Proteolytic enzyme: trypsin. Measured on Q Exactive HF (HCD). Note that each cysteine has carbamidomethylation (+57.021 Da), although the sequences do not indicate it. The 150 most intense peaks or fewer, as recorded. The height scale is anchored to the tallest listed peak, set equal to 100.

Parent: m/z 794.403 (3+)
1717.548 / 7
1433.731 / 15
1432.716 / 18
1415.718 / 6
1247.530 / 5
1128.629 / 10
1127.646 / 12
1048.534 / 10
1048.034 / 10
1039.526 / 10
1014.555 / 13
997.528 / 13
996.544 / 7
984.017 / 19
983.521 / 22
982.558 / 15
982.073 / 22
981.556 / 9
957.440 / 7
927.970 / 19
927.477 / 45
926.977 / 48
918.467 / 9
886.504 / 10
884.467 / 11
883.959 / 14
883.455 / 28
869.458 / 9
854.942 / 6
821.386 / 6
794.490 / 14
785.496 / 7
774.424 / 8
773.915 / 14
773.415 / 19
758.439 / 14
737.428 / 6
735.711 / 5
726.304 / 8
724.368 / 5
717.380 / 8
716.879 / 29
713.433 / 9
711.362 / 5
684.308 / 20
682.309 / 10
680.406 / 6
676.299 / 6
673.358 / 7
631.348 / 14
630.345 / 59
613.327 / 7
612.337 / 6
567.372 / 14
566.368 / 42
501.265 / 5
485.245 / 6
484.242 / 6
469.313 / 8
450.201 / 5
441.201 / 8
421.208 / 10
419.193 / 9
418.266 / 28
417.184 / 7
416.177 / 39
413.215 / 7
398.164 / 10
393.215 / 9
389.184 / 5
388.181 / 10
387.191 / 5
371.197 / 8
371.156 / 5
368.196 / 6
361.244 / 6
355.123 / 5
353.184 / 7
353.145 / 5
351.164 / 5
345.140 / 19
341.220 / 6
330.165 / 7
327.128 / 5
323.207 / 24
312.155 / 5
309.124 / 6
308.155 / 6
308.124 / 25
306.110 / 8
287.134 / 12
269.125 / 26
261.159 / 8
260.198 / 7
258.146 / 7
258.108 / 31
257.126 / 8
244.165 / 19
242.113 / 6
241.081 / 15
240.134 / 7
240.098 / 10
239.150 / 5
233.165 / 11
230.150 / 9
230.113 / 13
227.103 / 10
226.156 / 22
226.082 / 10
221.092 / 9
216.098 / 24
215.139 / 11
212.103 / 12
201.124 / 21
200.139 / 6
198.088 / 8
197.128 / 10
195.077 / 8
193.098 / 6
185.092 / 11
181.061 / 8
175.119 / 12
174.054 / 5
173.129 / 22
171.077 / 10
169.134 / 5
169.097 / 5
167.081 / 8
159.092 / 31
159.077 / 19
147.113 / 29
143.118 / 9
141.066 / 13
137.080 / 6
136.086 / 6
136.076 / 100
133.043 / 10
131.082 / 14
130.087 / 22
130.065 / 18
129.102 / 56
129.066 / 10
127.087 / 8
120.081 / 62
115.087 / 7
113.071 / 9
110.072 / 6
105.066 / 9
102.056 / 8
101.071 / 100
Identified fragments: 147.113 y1 | 260.198 y2 | 361.244 y3 | 418.266 y4 | 630.345 y6 | 758.439 y7 | 886.504 y8 | 1014.555 y9 | 1127.646 y10 | 673.358 y11^2 | 716.879 y12^2 | 773.415 y13^2 | 854.942 y14^2 | 883.455 y15^2 | 926.977 y16^2 | 983.521 y17^2 | 1048.034 y18^2 | 159.077 b2 | 287.134 b3 | 416.177 b4 | 129.102 y1-H2O | 130.087 y1-NH3 | 201.124 y4-NH3^2 | 258.146 y5-H2O^2 | 612.337 y6-H2O | 613.327 y6-NH3 | 869.458 y8-NH3 | 996.544 y9-H2O | 997.528 y9-NH3 | 1415.718 y12-NH3 | 918.467 y16-NH3^2 | 1039.526 y18-NH3^2 | 141.066 b2-H2O | 269.125 b3-H2O | 398.164 b4-H2O | 131.082 a2 | 388.181 a4 | 193.098 internal-GY-CO | 197.128 internal-TI-H2O | 198.088 internal-SQ-H2O | 215.139 internal-TI | 216.098 internal-SQ | 221.092 internal-GY | 226.156 internal-KP | 230.113 internal-QE-CO | 240.098 internal-QE-H2O | 257.126 internal-QQ | 258.108 internal-QE | 306.110 internal-SW(diox) | 308.124 internal-SGY | 312.155 internal-EIS-H2O | 327.128 internal-SQE-H2O | 330.165 internal-EIS | 345.140 internal-SQE | 371.156 internal-PDGT | 419.193 internal-LSW(diox) | 421.208 internal-ISGY | 484.242 internal-PDGTI | 101.071 immonium Q | 102.056 immonium E | 136.076 immonium Y | 159.092 immonium W | 137.080 immonium Y M+1 | 389.184 a4 M+1 | 417.184 b4 M+1 | 631.348 y6 M+1 | 717.380 y12^2 M+1 | 773.915 y13^2 M+1 | 883.959 y15^2 M+1 | 884.467 y15^2 M+2 | 927.477 y16^2 M+1 | 927.970 y16^2 M+2 | 984.017 y17^2 M+1 | 1048.534 y18^2 M+1
Hits: {"ASQEISGYLSW(diox)LQQKPDGTIK": 0.90}
Elemental formula: C105H165N27O36 | Calculated monoisotopic mass: 2380.1911 Da | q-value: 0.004 | Measured neutral mass: 2380.187 Da | Order taken from the database: A1-S2, P16-D17